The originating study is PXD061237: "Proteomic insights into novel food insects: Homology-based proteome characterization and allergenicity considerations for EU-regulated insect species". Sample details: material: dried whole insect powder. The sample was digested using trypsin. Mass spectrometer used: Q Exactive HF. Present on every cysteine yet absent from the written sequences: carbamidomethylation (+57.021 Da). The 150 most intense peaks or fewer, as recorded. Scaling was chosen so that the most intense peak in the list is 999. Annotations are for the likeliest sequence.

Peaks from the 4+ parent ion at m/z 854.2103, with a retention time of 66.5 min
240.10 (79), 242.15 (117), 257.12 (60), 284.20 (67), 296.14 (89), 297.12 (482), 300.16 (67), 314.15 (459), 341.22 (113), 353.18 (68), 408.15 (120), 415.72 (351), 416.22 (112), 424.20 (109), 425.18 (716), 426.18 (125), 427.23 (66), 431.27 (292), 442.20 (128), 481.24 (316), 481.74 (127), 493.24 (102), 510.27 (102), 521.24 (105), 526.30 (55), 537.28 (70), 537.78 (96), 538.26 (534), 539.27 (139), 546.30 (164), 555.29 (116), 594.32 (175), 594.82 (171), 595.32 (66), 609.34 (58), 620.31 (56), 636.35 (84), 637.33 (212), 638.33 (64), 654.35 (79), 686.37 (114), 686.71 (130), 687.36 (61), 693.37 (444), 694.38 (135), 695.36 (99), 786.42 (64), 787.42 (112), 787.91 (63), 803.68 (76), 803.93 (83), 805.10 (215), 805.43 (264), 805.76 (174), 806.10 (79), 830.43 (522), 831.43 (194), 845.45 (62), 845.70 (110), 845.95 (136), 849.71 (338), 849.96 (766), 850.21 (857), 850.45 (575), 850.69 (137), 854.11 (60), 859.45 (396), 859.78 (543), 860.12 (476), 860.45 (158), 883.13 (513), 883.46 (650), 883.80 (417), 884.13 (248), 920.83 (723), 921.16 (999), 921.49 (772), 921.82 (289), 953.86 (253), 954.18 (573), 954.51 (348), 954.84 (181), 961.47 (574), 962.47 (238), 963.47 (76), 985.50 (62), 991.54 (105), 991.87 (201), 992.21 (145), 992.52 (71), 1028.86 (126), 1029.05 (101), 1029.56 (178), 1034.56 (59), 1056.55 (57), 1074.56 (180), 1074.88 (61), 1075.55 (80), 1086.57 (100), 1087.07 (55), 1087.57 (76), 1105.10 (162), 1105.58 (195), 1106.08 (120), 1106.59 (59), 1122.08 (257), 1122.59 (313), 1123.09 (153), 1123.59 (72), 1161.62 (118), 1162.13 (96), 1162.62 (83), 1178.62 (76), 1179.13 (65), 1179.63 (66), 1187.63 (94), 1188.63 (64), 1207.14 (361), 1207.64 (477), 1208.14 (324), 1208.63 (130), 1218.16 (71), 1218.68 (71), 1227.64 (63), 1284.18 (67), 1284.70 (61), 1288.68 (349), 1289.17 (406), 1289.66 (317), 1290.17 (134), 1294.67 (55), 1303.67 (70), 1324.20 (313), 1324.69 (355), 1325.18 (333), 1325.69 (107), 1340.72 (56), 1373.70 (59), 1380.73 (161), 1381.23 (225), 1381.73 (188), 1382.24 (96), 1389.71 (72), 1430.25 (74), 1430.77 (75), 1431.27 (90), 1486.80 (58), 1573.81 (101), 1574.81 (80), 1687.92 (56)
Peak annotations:
431.27 → y3
546.30 → y4
693.37 → y5
830.43 → y6
415.72 → y6^2
961.47 → y7
481.24 → y7^2
1074.56 → y8
537.78 → y8^2
1187.63 → y9
594.32 → y9^2
1373.70 → y11
687.36 → y11^2
1486.80 → y12
1029.05 → y17^2
686.37 → y17^3
1086.57 → y18^2
1122.08 → y19^2
1178.62 → y20^2
1207.14 → y21^2
805.10 → y21^3
1288.68 → y22^2
859.45 → y22^3
1324.20 → y23^2
883.13 → y23^3
1380.73 → y24^2
920.83 → y24^3
1430.25 → y25^2
953.86 → y25^3
991.54 → y26^3
314.15 → b3
442.20 → b4
555.29 → b5
654.35 → b6
1056.55 → y8-H2O
296.14 → b3-H2O
297.12 → b3-NH3
424.20 → b4-H2O
425.18 → b4-NH3
537.28 → b5-H2O
538.26 → b5-NH3
636.35 → b6-H2O
637.33 → b6-NH3
1105.10 → b21-H2O^2
1105.58 → b21-NH3^2
1161.62 → b22-H2O^2
1218.16 → b23-H2O^2
1284.18 → b24-NH3^2
849.71 → parent-H2O^4
849.96 → parent-NH3^4
242.15 → int. QL
257.12 → int. QQ
284.20 → int. VLA
300.16 → int. LAD
341.22 → int. QLV
427.23 → int. GQQL
416.22 → y6^2 isotope
426.18 → b4-NH3 isotope
481.74 → y7^2 isotope
539.27 → b5-NH3 isotope
594.82 → y9^2 isotope
595.32 → y9^2 2nd isotope
638.33 → b6-NH3 isotope
686.71 → y17^3 isotope
694.38 → y5 isotope
805.43 → y21^3 isotope
805.76 → y21^3 2nd isotope
806.10 → y21^3 3rd isotope
831.43 → y6 isotope
850.21 → parent-NH3^4 isotope
850.45 → parent-NH3^4 2nd isotope
859.78 → y22^3 isotope
860.12 → y22^3 2nd isotope
860.45 → y22^3 3rd isotope
883.46 → y23^3 isotope
883.80 → y23^3 2nd isotope
884.13 → y23^3 3rd isotope
921.16 → y24^3 isotope
921.49 → y24^3 2nd isotope
921.82 → y24^3 3rd isotope
962.47 → y7 isotope
963.47 → y7 2nd isotope
991.87 → y26^3 isotope
992.21 → y26^3 2nd isotope
1029.56 → y17^2 isotope
1075.55 → y8 isotope
1087.07 → y18^2 isotope
1087.57 → y18^2 2nd isotope
1106.08 → b21-NH3^2 isotope
1106.59 → b21-NH3^2 2nd isotope
1122.59 → y19^2 isotope
1123.09 → y19^2 2nd isotope
1123.59 → y19^2 3rd isotope
1188.63 → y9 isotope
1207.64 → y21^2 isotope
1208.14 → y21^2 2nd isotope
1208.63 → y21^2 3rd isotope
1218.68 → b23-H2O^2 isotope
1324.69 → y23^2 isotope
1381.23 → y24^2 isotope
1381.73 → y24^2 2nd isotope
1382.24 → y24^2 3rd isotope
1430.77 → y25^2 isotope
1431.27 → y25^2 2nd isotope
Top candidate: QGQQLVLAYGLADSVRVEIADLIMHFDQKR - 99%
Modifications: none
Formula: C151H245N43O45S
Precursor error: +5.7 ppm
Matched intensity: 82%
Cleavages seen: 20 of 29
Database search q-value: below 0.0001
From protein: Vitellogenin B (A0A4Y5R7W2)
Location: 1156-1185
Precursor neutral mass: 3412.812 Da
Order taken from the database: Q1-Q3, S14-E18, A20-D21, Q28-R30